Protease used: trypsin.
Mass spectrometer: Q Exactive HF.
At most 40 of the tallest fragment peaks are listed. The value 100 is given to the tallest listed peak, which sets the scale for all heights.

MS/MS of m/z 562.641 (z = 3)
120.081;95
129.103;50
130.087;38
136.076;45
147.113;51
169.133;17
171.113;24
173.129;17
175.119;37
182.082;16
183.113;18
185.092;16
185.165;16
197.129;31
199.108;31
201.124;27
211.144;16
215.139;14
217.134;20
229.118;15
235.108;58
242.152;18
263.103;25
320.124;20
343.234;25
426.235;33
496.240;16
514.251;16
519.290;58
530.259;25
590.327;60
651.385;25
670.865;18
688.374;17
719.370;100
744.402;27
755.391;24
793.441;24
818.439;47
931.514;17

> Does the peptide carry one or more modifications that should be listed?
Negative.

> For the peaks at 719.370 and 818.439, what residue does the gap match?
gap=99.069; residue=valine (V); residue mass=99.068

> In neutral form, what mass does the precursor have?
1684.901 Da, found by subtracting 1.00728 from the m/z and multiplying the difference by 3.

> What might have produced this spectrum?
1. ISEPSIQIVEAGSTVR (almost certain)

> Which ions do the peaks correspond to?
173.129 -> a2, 175.119 -> y1, 183.113 -> b2-18, 201.124 -> b2, 426.235 -> internal PSIQ, 496.240 -> b5-18, 514.251 -> b5, 519.290 -> y5, 590.327 -> y6, 719.370 -> y7, 755.391 -> b7, 818.439 -> y8

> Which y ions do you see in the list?
y1, y5, y6, y7 and y8.

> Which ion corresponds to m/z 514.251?
m/z 514.251 corresponds to b5, i.e. the first 5 residues (ISEPS), charge 1+.

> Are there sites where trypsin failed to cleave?
Missed sites: 0.